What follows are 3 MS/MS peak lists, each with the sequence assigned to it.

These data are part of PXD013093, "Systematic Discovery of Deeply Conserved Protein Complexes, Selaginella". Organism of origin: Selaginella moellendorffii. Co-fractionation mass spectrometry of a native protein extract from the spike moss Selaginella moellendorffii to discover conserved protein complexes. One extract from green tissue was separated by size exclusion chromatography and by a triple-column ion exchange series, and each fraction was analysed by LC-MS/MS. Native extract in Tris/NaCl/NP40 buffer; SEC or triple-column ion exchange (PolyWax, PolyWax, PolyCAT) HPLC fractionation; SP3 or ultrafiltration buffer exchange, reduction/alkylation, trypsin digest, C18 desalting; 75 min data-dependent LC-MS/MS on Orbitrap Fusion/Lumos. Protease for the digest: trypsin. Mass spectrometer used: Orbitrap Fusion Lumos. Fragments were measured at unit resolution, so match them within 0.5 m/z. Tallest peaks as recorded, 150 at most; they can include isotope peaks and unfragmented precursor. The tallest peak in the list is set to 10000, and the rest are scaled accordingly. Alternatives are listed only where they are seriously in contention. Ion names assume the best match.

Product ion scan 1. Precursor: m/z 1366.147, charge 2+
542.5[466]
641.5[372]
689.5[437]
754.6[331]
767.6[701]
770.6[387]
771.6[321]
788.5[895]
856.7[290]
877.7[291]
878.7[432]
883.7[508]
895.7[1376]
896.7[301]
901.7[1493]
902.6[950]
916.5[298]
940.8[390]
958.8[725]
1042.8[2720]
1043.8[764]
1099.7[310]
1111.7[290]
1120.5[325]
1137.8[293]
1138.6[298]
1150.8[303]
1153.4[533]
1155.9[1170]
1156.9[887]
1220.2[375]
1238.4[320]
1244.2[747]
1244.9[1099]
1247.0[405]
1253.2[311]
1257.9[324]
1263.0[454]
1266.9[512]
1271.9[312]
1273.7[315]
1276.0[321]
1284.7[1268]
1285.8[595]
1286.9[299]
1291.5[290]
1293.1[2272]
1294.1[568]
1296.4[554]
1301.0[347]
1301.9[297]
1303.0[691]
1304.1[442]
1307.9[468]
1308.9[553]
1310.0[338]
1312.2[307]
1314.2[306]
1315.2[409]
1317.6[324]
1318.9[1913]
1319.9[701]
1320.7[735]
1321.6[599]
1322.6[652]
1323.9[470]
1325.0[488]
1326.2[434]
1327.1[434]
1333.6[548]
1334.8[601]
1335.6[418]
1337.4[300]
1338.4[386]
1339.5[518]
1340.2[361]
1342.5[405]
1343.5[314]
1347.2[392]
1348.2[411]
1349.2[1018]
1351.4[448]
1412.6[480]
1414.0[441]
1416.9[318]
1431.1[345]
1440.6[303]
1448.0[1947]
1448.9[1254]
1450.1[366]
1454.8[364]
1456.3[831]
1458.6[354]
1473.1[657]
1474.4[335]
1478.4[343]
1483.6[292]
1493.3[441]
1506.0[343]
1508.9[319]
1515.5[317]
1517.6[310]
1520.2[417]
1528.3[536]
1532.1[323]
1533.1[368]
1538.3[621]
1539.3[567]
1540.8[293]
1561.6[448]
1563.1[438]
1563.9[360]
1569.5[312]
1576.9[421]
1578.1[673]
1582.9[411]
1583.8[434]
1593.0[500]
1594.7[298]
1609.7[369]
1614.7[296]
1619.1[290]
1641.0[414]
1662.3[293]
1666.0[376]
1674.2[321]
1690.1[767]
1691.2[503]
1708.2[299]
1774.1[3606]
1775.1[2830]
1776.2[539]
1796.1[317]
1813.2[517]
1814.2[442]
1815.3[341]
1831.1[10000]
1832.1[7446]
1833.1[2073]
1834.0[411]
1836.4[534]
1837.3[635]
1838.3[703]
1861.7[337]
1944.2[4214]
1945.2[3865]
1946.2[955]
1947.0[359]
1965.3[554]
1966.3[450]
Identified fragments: 1831.1 -> y15; 1832.1 -> y15 iso1; 1944.2 -> y16; 1945.2 -> y16 iso1; 1774.1 -> y14; 1775.1 -> y14 iso1; 1042.8 -> y8; 1293.1 -> y23²⁺; 1448.0 -> y11; 1318.9 -> y10; 901.7 -> b9; 895.7 -> y7; 1284.7 -> b13; 1448.9 -> y11 iso1; 1155.9 -> y9; 902.6 -> b9 iso1; 788.5 -> b8; 1156.9 -> y9 iso1; 1690.1 -> b16; 1043.8 -> y8 iso1; 958.8 -> b10; 767.6 -> y6; 1319.9 -> y10 iso1; 1285.8 -> b13 iso1; 1965.3 -> b18; 1266.9 -> b13-H2O; 883.7 -> b9-H2O; 1691.2 -> b16 iso1; 1966.3 -> b18 iso1; 1414.0 -> b14; 689.5 -> b7; 1576.9 -> b15; 940.8 -> b10-H2O; 770.6 -> b8-H2O; 896.7 -> y7 iso1; 1137.8 -> y9-H2O; 877.7 -> y7-H2O
Best match: FPGMGAQVLGPNDEYLFQFQDTTR
ID confidence: 0.99
Modifications: none | Matched intensity: 54% | Precursor neutral mass: 2730.279 Da

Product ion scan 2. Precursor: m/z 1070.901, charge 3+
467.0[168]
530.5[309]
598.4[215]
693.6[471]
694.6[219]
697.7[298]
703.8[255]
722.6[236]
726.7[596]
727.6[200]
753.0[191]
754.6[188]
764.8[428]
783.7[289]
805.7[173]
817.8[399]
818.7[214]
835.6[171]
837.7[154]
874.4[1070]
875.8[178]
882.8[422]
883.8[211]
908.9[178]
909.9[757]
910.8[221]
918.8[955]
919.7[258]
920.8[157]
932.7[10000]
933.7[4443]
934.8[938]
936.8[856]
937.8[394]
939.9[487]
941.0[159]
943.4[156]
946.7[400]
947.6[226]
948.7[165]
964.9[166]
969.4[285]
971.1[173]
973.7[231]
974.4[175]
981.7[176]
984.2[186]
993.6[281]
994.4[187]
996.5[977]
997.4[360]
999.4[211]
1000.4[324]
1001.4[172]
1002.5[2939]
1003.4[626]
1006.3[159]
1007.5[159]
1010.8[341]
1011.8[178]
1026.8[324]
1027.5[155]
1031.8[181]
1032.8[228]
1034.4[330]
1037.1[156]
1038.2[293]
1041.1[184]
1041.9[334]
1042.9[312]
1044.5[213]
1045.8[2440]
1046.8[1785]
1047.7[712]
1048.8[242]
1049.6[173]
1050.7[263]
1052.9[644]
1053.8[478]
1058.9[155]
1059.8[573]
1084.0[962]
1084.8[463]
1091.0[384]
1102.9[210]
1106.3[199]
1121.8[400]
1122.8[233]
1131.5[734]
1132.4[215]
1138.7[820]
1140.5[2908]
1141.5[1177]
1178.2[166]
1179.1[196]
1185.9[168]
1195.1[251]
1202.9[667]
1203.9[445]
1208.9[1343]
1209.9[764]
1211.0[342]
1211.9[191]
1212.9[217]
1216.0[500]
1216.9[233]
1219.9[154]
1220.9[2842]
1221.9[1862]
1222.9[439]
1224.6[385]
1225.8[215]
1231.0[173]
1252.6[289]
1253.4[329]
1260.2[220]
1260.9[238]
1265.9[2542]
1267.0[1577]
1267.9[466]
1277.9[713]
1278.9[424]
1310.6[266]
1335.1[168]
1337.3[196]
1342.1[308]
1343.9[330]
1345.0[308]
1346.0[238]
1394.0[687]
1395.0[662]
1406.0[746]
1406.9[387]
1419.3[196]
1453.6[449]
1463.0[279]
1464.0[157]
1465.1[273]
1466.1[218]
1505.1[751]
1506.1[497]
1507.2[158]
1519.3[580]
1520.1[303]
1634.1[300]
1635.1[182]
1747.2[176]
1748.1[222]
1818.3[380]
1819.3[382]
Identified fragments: 932.7 -> y8; 933.7 -> y8 iso1; 1002.5 -> b21²⁺; 1140.5 -> b23²⁺; 1220.9 -> b12; 1265.9 -> y11; 1045.8 -> y9; 1221.9 -> b12 iso1; 1267.0 -> y11 iso1; 1208.9 -> y10; 874.4 -> b18²⁺; 996.5 -> y19²⁺; 1084.0 -> b22²⁺; 918.8 -> b9-H2O; 936.8 -> b9; 1209.9 -> y10 iso1; 1505.1 -> b16; 1277.9 -> b13; 1394.0 -> y12; 1202.9 -> b12-H2O; 1395.0 -> y12 iso1; 1506.1 -> b16 iso1; 693.6 -> y5; 764.8 -> y6; 1278.9 -> b13 iso1; 1121.8 -> b11; 937.8 -> b9 iso1; 1819.3 -> b19 iso1; 1818.3 -> b19; 530.5 -> y4; 1634.1 -> b17; 1465.1 -> y13; 919.7 -> b9-H2O iso1; 722.6 -> b7; 1122.8 -> b11 iso1; 694.6 -> y5 iso1; 1466.1 -> y13 iso1; 1635.1 -> b17 iso1
Best match: VAGFFAETIQGVGGAVELAQGYLPAAYEIIR
ID confidence: 0.99
Modifications: none | Matched intensity: 57% | Protein's organism: Selaginella moellendorffii | Precursor neutral mass: 3209.681 Da

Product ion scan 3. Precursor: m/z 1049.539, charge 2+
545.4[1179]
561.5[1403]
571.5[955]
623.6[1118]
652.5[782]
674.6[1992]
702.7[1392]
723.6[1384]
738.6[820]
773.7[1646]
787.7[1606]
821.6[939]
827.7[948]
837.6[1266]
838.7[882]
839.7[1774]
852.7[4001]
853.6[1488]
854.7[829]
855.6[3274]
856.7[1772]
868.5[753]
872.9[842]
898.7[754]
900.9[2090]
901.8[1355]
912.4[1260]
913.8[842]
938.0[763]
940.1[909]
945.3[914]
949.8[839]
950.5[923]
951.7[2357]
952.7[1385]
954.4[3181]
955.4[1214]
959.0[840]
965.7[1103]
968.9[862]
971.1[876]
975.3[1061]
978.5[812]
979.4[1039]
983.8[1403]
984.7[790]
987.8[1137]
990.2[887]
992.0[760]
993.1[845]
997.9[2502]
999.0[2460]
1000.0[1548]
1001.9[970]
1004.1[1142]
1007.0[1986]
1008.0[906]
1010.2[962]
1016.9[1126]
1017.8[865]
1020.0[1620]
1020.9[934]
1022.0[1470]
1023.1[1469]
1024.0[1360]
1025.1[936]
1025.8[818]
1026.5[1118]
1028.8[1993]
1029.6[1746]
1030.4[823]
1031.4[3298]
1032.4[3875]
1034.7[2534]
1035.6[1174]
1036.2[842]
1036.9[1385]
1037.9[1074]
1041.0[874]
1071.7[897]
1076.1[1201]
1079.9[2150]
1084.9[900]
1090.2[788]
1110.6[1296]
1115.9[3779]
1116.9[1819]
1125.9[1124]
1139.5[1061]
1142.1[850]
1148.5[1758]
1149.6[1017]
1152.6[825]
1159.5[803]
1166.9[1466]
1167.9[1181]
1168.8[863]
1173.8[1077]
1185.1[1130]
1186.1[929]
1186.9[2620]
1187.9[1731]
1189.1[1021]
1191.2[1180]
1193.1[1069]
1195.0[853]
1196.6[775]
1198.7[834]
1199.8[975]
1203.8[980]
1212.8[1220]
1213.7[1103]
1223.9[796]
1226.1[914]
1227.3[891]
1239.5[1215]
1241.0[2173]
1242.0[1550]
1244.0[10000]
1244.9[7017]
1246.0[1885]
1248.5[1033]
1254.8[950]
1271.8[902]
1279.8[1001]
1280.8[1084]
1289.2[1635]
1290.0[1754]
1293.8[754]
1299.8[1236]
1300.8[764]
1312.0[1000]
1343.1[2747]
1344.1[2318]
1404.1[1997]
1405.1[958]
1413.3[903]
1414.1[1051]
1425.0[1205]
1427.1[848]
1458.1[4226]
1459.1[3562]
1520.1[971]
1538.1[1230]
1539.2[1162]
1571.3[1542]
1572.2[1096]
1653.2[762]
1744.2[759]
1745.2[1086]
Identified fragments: 1244.0 -> y12; 1244.9 -> y12 iso1; 1458.1 -> y14; 1115.9 -> y10; 1459.1 -> y14 iso1; 855.6 -> b8; 1343.1 -> y13; 1186.9 -> y11; 1344.1 -> y13 iso1; 900.9 -> y8; 1028.8 -> y9; 674.6 -> y6; 1116.9 -> y10 iso1; 856.7 -> b8 iso1; 1187.9 -> y11 iso1; 787.7 -> y7; 561.5 -> y5; 983.8 -> b10; 901.8 -> y8 iso1; 837.6 -> b8-H2O; 1425.0 -> b14; 623.6 -> b6-H2O; 965.7 -> b10-H2O; 827.7 -> a8; 838.7 -> b8-H2O iso1; 1041.0 -> parent-H2O²⁺; 1198.7 -> b12; 738.6 -> b7-H2O; 984.7 -> b10 iso1; 1653.2 -> b16; 1293.8 -> b13-H2O
Best match: GSGYYIDVGASQLLIDGEIK
ID confidence: 0.99
Modifications: none | Matched intensity: 31% | Precursor neutral mass: 2097.063 Da